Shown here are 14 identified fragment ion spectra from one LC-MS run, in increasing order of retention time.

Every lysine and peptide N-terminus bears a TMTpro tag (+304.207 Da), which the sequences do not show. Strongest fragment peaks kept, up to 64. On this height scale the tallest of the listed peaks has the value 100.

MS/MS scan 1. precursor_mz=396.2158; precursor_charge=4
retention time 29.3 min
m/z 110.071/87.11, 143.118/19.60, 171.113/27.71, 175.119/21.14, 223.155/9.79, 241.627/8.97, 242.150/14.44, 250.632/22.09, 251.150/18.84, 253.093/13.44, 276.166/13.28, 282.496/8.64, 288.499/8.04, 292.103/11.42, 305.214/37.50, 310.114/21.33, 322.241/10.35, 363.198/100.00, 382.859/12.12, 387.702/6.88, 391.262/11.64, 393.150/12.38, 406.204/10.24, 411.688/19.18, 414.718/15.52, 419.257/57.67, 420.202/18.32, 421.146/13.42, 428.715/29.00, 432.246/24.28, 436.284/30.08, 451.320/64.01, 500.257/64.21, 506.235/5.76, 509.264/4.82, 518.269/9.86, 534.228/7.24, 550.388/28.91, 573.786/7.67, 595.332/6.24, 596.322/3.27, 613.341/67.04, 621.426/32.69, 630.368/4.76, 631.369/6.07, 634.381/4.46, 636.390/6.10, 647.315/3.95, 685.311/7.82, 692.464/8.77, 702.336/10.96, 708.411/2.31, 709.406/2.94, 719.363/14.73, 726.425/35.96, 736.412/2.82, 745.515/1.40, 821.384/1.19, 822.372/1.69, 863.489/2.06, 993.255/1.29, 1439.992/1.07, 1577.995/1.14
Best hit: NQGDHLLHSTR
Posterior probability: 99%
Mods: only the fixed ones; Calculated monoisotopic mass: 1580.8344 Da; Share of listed intensity explained: 64%; Bonds covered: 9 of 10; Measured neutral mass: 1580.834 Da; Order not fixed by the main ion series: G3-D4
Fragment annotation:
immonium H: 110.07
y1+: 175.12
internal HL-CO: 223.16
y4-H2O++: 241.63
y4++: 250.63
internal HL: 251.15
internal DH: 253.09
y2+: 276.17
y7+++: 288.50
cleaved tag: 305.21
internal GDH: 310.11
y3+: 363.20
a1+: 391.26
b1+: 419.26
b5-NH3++: 420.20
b5++: 428.72
y7++: 432.25
y4+: 500.26
y9-H2O++: 509.26
y9++: 518.27
y10-NH3++: 573.79
y5-H2O+: 595.33
y5+: 613.34
b4-NH3+: 702.34
y6-H2O+: 708.41
b4+: 719.36
y6+: 726.43
y7+: 863.49

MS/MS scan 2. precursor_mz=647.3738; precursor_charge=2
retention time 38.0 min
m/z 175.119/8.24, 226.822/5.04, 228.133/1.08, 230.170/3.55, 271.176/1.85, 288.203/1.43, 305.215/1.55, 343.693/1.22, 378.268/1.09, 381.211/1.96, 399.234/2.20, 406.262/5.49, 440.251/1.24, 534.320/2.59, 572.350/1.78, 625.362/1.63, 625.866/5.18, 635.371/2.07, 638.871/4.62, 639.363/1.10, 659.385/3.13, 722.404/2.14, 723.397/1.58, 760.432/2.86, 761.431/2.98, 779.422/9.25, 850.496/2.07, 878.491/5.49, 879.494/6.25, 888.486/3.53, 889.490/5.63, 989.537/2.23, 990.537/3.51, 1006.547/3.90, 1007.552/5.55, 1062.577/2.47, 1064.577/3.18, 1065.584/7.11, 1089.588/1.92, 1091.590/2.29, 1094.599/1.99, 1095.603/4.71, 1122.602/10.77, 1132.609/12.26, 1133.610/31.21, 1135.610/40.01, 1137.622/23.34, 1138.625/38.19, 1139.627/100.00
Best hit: TQTSGVQIR
Posterior probability: 99%
Mods: only the fixed ones; Calculated monoisotopic mass: 1292.7373 Da; Share of listed intensity explained: 15%; Bonds covered: 8 of 8; Measured neutral mass: 1292.733 Da; Order not fixed by the main ion series: none
Fragment annotation:
y1+: 175.12
y2-NH3+: 271.18
y2+: 288.20
cleaved tag: 305.22
a1+: 378.27
y3-NH3+: 399.23
b1+: 406.26
b2+: 534.32
y5+: 572.35
b3+: 635.37
y6+: 659.39
b4+: 722.40
y7+: 760.43
b5+: 779.42
a6+: 850.50
b6+: 878.49
y8+: 888.49
b7+: 1006.55

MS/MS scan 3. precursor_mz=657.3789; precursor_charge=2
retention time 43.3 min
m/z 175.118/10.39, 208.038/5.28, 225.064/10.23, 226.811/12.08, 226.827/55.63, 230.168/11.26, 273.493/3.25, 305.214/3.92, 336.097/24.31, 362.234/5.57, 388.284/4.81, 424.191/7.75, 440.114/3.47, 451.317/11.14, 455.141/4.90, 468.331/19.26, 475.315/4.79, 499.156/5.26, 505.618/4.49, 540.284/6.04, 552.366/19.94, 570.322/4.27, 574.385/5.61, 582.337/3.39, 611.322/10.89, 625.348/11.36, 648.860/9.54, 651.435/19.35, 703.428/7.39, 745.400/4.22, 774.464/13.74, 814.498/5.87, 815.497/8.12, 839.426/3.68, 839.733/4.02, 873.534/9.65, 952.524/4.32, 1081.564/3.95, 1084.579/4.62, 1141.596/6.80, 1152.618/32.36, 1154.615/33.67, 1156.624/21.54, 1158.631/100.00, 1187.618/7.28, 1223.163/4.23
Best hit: GIVEAVHER
Posterior probability: 99%
Mods: only the fixed ones; Calculated monoisotopic mass: 1312.7424 Da; Share of listed intensity explained: 19%; Bonds covered: 7 of 8; Measured neutral mass: 1312.743 Da; Order not fixed by the main ion series: H7-E8
Fragment annotation:
y1+: 175.12
cleaved tag: 305.21
b1+: 362.23
y3-NH3+: 424.19
b2+: 475.32
y4+: 540.28
b8++: 570.32
b3+: 574.39
y5+: 611.32
prec-NH3++: 648.86
b4+: 703.43
b5+: 774.46
y7+: 839.43
b6+: 873.53
y8+: 952.52

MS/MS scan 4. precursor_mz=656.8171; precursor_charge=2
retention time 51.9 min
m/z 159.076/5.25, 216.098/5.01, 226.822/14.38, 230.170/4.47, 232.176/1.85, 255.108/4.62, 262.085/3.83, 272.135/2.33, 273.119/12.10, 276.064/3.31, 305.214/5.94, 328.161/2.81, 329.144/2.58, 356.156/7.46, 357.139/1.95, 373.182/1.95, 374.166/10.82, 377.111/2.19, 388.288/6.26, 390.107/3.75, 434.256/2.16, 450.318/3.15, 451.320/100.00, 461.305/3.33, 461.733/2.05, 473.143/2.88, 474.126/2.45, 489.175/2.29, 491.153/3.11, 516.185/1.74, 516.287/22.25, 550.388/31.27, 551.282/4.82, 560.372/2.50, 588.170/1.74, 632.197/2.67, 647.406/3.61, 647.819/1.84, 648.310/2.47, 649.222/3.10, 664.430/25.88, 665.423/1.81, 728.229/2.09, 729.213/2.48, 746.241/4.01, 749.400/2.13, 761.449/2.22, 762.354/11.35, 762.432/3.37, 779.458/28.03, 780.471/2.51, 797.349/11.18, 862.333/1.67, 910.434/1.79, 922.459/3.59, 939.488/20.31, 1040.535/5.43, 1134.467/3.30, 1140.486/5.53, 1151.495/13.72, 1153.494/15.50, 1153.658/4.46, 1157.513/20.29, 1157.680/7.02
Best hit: MDMDLNNR
Posterior probability: 90%
Mods: only the fixed ones; Calculated monoisotopic mass: 1311.6236 Da; Share of listed intensity explained: 13%; Bonds covered: 3 of 7; Measured neutral mass: 1311.620 Da; Order not fixed by the main ion series: M1-D2, M3-D4, N6-R8
Fragment annotation:
y2-NH3+: 272.14
cleaved tag: 305.21
y4+: 516.29
b2+: 551.28
prec-H2O++: 647.82
prec-NH3++: 648.31
y6+: 762.35
b4+: 797.35
b5+: 910.43

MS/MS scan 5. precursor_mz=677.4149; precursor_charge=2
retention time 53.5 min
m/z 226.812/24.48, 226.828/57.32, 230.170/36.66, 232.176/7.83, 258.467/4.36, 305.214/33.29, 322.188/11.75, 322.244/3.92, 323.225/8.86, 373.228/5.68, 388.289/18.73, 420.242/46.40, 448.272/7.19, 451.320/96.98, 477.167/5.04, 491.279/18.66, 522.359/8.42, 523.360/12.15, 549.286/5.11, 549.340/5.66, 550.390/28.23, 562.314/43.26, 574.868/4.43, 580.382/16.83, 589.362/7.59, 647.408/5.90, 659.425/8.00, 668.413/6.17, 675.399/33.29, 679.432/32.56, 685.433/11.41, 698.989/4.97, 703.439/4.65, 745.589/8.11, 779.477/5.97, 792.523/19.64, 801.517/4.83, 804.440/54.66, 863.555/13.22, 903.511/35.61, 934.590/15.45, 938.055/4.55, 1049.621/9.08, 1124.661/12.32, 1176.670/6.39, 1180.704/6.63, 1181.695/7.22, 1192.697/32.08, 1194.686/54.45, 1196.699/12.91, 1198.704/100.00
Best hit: DAAIEVK
Posterior probability: 99%
Mods: only the fixed ones; Calculated monoisotopic mass: 1352.8161 Da; Share of listed intensity explained: 47%; Bonds covered: 6 of 6; Measured neutral mass: 1352.815 Da; Order not fixed by the main ion series: none
Fragment annotation:
cleaved tag: 305.21
b1+: 420.24
y1+: 451.32
b2+: 491.28
y2+: 550.39
b3+: 562.31
a4+: 647.41
prec-H2O++: 668.41
b4+: 675.40
y3+: 679.43
y4+: 792.52
b5+: 804.44
y5+: 863.56
b6+: 903.51
y6+: 934.59

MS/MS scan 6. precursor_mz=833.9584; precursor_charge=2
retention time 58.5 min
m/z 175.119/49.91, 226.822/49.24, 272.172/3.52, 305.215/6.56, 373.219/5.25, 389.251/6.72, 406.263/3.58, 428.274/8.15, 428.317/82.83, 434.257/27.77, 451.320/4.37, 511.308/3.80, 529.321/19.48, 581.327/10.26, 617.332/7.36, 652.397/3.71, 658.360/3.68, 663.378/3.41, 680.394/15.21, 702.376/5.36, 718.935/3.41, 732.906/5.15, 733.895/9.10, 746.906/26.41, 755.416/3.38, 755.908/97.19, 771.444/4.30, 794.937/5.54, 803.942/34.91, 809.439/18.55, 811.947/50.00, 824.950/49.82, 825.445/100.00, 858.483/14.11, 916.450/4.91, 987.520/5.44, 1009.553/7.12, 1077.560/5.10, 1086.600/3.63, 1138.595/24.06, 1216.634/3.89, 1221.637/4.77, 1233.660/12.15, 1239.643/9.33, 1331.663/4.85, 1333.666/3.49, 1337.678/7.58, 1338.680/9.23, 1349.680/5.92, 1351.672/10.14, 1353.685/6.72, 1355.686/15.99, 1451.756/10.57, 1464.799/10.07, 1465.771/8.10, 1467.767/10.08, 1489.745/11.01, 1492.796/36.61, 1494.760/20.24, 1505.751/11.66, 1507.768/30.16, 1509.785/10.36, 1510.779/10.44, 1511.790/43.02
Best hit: EFVESLETPRR
Posterior probability: 99%
Mods: only the fixed ones; Calculated monoisotopic mass: 1665.9011 Da; Share of listed intensity explained: 45%; Bonds covered: 9 of 10; Measured neutral mass: 1665.902 Da; Order not fixed by the main ion series: P9-R10
Fragment annotation:
y1+: 175.12
cleaved tag: 305.22
a1+: 406.26
y3+: 428.27
b1+: 434.26
y4-H2O+: 511.31
y4+: 529.32
b2+: 581.33
y10++: 617.33
a3+: 652.40
y5+: 658.36
b3+: 680.39
b10++: 746.91
y6+: 771.44
b4+: 809.44
prec-H2O++: 824.95
prec-NH3++: 825.45
y7+: 858.48
y8+: 987.52
b6+: 1009.55
y9+: 1086.60
b7+: 1138.60
y10-NH3+: 1216.63
b8-H2O+: 1221.64
y10+: 1233.66
b8+: 1239.64
a10+: 1464.80
b10+: 1492.80

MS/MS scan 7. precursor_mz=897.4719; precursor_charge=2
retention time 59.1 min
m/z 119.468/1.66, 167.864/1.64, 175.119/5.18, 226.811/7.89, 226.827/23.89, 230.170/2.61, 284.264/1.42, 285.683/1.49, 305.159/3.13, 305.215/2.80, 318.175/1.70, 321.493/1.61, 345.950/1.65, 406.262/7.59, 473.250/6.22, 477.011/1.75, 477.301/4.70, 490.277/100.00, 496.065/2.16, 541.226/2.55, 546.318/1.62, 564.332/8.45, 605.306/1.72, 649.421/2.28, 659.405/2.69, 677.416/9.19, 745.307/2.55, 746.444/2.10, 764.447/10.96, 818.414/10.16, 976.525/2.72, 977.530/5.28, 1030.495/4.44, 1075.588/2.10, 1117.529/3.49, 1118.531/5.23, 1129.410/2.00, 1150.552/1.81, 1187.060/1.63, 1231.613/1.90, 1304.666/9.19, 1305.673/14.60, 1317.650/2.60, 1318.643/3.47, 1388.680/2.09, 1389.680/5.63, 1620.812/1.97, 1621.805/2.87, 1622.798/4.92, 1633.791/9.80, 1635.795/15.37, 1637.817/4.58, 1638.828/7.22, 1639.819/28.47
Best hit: TASISPDVNDPAFR
Posterior probability: 99%
Mods: only the fixed ones; Calculated monoisotopic mass: 1792.9280 Da; Share of listed intensity explained: 60%; Bonds covered: 10 of 13; Measured neutral mass: 1792.929 Da; Order not fixed by the main ion series: P6-D7, P11-F13
Fragment annotation:
y1+: 175.12
y2-NH3+: 305.16
cleaved tag: 305.22
b1+: 406.26
y4-NH3+: 473.25
b2+: 477.30
y4+: 490.28
internal PDVND: 541.23
b3-H2O+: 546.32
b3+: 564.33
y5+: 605.31
a4+: 649.42
b4-H2O+: 659.41
b4+: 677.42
b5-H2O+: 746.44
b5+: 764.45
y7+: 818.41
b7+: 976.53
y9+: 1030.50
b8+: 1075.59
y10+: 1117.53
b10+: 1304.67
b10+ 13C: 1305.67
y12+: 1317.65
y12+ 13C: 1318.64
y13+: 1388.68

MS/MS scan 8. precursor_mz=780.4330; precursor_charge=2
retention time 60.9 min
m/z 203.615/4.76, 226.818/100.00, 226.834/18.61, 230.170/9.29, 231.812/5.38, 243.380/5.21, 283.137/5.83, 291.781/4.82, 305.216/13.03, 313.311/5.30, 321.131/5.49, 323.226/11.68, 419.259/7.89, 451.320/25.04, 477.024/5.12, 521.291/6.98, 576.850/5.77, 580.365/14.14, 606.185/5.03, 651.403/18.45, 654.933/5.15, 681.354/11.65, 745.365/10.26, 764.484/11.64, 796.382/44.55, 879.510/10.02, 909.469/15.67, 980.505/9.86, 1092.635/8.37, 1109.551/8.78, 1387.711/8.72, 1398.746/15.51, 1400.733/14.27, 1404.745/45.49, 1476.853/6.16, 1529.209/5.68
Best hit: NFDDIAEK
Posterior probability: 99%
Mods: only the fixed ones; Calculated monoisotopic mass: 1558.8488 Da; Share of listed intensity explained: 37%; Bonds covered: 6 of 7; Measured neutral mass: 1558.851 Da; Order not fixed by the main ion series: F2-D3
Fragment annotation:
cleaved tag: 305.22
b1+: 419.26
y1+: 451.32
y2+: 580.37
y3+: 651.40
b3+: 681.35
y4+: 764.48
b4+: 796.38
y5+: 879.51
b5+: 909.47
b6+: 980.51
b7+: 1109.55

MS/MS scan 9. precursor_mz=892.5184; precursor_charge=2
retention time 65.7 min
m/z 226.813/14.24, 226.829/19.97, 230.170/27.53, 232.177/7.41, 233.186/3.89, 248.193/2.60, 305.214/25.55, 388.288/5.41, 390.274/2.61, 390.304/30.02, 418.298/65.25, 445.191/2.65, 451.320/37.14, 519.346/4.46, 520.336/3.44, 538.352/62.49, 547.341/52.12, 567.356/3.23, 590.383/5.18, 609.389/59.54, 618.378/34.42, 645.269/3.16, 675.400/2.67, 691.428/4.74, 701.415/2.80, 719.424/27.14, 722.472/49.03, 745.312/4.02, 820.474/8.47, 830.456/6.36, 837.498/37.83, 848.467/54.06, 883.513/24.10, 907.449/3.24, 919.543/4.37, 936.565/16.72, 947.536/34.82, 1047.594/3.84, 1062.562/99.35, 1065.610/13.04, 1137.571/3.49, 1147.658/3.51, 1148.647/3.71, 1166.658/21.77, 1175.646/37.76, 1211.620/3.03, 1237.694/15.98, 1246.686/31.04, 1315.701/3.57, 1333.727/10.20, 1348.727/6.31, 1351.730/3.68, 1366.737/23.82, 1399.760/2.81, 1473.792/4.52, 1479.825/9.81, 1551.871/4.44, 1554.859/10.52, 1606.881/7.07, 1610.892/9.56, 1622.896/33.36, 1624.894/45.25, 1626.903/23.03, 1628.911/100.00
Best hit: IEATEVDIASK
Posterior probability: 99%
Mods: only the fixed ones; Calculated monoisotopic mass: 1783.0224 Da; Share of listed intensity explained: 72%; Bonds covered: 10 of 10; Measured neutral mass: 1783.022 Da; Order not fixed by the main ion series: none
Fragment annotation:
cleaved tag: 305.21
a1+: 390.30
b1+: 418.30
internal TEVD: 445.19
y1+: 451.32
a2+: 519.35
y2-H2O+: 520.34
y2+: 538.35
b2+: 547.34
a3+: 590.38
y3+: 609.39
b3+: 618.38
a4+: 691.43
b4-H2O+: 701.42
b4+: 719.42
y4+: 722.47
y5-NH3+: 820.47
b5-H2O+: 830.46
y5+: 837.50
b5+: 848.47
prec-H2O++: 883.51
y6-NH3+: 919.54
y6+: 936.57
b6+: 947.54
y7-H2O+: 1047.59
b7+: 1062.56
y7+: 1065.61
a8+: 1147.66
y8-H2O+: 1148.65
y8+: 1166.66
b8+: 1175.65
y9+: 1237.69
b9+: 1246.69
b10-H2O+: 1315.70
b10+: 1333.73
y10-H2O+: 1348.73
y10+: 1366.74

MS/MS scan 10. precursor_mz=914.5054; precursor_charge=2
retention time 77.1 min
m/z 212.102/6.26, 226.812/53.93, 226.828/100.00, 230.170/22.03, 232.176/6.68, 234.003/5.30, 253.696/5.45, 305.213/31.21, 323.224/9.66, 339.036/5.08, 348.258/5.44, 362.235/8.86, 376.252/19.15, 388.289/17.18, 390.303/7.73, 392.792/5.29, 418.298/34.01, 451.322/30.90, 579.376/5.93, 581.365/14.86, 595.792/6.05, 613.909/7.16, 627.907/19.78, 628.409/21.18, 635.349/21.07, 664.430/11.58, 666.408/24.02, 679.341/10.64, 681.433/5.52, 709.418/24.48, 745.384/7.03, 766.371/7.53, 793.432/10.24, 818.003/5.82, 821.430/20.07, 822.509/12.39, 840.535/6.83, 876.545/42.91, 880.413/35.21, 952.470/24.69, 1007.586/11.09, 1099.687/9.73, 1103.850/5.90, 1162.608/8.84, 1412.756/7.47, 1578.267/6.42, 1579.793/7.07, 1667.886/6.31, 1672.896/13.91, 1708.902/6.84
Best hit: AMQWMPISQK
Posterior probability: 99%
Mods: only the fixed ones; Calculated monoisotopic mass: 1827.0032 Da; Share of listed intensity explained: 32%; Bonds covered: 7 of 9; Measured neutral mass: 1826.996 Da; Order not fixed by the main ion series: M2-Q3, P6-I7
Fragment annotation:
cleaved tag: 305.21
a1+: 348.26
b1+: 376.25
y1+: 451.32
y2+: 579.38
b3+: 635.35
y3+: 666.41
a4+: 793.43
b4+: 821.43
y5+: 876.55
b5+: 952.47
y6+: 1007.59
b7+: 1162.61

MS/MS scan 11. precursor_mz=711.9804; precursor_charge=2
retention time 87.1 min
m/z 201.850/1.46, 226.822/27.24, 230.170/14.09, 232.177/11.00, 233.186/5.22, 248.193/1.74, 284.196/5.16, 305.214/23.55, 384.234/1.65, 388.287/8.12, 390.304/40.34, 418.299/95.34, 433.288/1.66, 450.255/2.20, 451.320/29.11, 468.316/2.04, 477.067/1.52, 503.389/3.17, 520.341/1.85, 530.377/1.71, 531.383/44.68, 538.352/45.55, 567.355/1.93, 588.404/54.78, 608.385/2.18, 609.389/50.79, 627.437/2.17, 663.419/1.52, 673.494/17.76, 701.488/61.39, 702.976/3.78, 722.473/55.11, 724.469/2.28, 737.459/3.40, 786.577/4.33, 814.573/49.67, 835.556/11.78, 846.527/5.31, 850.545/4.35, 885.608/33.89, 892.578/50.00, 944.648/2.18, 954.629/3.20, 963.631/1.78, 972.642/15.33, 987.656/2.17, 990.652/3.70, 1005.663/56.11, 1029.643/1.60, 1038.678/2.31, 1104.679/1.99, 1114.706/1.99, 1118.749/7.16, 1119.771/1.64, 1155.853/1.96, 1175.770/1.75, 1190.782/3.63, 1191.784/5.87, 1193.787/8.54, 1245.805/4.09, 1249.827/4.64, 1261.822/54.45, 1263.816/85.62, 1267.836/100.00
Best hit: ILGILASK
Posterior probability: 99%
Mods: only the fixed ones; Calculated monoisotopic mass: 1421.9467 Da; Share of listed intensity explained: 66%; Bonds covered: 7 of 7; Measured neutral mass: 1421.946 Da; Order not fixed by the main ion series: none
Fragment annotation:
internal LGI: 284.20
cleaved tag: 305.21
a1+: 390.30
b1+: 418.30
y1+: 451.32
a2+: 503.39
y2-H2O+: 520.34
b2+: 531.38
y2+: 538.35
b3+: 588.40
y3+: 609.39
a4+: 673.49
b4+: 701.49
prec-H2O++: 702.98
y4+: 722.47
a5+: 786.58
b5+: 814.57
y5+: 835.56
b6+: 885.61
y6+: 892.58
a7+: 944.65
b7-H2O+: 954.63
b7+: 972.64
y7-H2O+: 987.66
y7+: 1005.66

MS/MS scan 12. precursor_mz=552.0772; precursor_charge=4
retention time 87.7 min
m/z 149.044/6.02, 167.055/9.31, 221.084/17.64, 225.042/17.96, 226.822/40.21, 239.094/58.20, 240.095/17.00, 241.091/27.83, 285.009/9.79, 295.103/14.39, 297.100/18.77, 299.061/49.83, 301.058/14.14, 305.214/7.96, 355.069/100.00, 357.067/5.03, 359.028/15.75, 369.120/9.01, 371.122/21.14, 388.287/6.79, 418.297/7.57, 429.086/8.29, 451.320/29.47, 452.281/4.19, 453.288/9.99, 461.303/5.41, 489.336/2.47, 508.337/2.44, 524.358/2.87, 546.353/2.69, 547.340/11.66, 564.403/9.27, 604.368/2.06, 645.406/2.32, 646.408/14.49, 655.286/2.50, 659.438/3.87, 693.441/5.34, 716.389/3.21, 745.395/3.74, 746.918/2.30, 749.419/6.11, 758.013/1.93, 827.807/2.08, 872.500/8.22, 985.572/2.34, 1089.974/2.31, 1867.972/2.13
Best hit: IEVPEIGEEVIEIK
Posterior probability: 90%
Mods: only the fixed ones; Calculated monoisotopic mass: 2204.2801 Da; Share of listed intensity explained: 15%; Bonds covered: 8 of 13; Measured neutral mass: 2204.280 Da; Order not fixed by the main ion series: P4-E5, G7-I11
Fragment annotation:
cleaved tag: 305.21
b1+: 418.30
y1+: 451.32
b2+: 547.34
y2+: 564.40
b3+: 646.41
y3+: 693.44
b5+: 872.50
b6+: 985.57

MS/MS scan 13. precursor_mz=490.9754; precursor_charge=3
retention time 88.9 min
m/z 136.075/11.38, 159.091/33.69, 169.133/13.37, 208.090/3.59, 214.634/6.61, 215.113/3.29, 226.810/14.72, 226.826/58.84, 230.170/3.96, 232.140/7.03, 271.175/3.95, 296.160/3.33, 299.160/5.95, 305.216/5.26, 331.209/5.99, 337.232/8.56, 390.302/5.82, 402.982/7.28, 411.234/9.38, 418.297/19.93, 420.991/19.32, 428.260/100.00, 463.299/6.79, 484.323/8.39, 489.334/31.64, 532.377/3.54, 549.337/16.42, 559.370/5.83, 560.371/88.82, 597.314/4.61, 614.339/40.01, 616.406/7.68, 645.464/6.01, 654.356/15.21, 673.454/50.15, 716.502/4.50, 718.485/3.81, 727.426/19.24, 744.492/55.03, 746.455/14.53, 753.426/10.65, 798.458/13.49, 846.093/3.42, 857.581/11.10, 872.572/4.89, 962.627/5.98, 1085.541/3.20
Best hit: IAAIALWPVGR
Posterior probability: 99%
Mods: only the fixed ones; Calculated monoisotopic mass: 1469.9043 Da; Share of listed intensity explained: 68%; Bonds covered: 9 of 10; Measured neutral mass: 1469.904 Da; Order not fixed by the main ion series: G10-R11
Fragment annotation:
immonium W: 159.09
y4++: 214.63
y2-NH3+: 215.11
y2+: 232.14
y5-NH3++: 299.16
cleaved tag: 305.22
y3+: 331.21
a1+: 390.30
y4-NH3+: 411.23
b1+: 418.30
y4+: 428.26
b2+: 489.33
a3+: 532.38
b3+: 560.37
y5-NH3+: 597.31
y5+: 614.34
a4+: 645.46
b4+: 673.45
a5+: 716.50
y6+: 727.43
b5+: 744.49
y7+: 798.46
b6+: 857.58

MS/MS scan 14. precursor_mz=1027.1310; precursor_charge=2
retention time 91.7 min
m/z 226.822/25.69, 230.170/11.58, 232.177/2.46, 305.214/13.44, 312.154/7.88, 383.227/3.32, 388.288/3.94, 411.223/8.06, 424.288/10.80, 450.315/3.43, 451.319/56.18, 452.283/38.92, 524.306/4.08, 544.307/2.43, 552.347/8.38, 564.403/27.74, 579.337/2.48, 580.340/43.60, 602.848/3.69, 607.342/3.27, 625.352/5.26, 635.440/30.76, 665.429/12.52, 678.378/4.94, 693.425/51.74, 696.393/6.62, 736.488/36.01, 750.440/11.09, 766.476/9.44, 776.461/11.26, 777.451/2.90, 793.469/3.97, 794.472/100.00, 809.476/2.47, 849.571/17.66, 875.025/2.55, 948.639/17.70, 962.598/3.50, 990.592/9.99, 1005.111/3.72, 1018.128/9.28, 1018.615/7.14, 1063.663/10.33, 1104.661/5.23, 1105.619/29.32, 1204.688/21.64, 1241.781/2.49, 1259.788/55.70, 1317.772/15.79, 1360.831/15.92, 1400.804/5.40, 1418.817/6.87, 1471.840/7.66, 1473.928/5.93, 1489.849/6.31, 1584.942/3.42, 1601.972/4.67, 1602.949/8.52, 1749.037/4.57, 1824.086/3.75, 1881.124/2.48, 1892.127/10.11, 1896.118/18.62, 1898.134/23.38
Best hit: FQLTPVDVITAIK
Posterior probability: 99%
Mods: only the fixed ones; Calculated monoisotopic mass: 2052.2480 Da; Share of listed intensity explained: 82%; Bonds covered: 11 of 12; Measured neutral mass: 2052.247 Da; Order not fixed by the main ion series: P5-V6
Fragment annotation:
cleaved tag: 305.21
internal PVD: 312.15
internal PVDV: 411.22
a1+: 424.29
y1+: 451.32
b1+: 452.28
internal PVDVI: 524.31
a2+: 552.35
y2+: 564.40
b2+: 580.34
internal PVDVIT: 625.35
y3+: 635.44
a3+: 665.43
b3+: 693.43
y4+: 736.49
a4+: 766.48
b4-H2O+: 776.46
b4-NH3+: 777.45
b4+: 794.47
y5+: 849.57
y6+: 948.64
a6+: 962.60
b6+: 990.59
prec-H2O++: 1018.13
prec-NH3++: 1018.62
y7+: 1063.66
b7+: 1105.62
b8+: 1204.69
y9-H2O+: 1241.78
y9+: 1259.79
b9+: 1317.77
y10+: 1360.83
b10-H2O+: 1400.80
b10+: 1418.82
b11-H2O+: 1471.84
y11+: 1473.93
b11+: 1489.85
b12-H2O+: 1584.94
y12+: 1601.97
b12+: 1602.95

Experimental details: The digesting enzyme was trypsin. For these measurements the instrument was Orbitrap Fusion Lumos.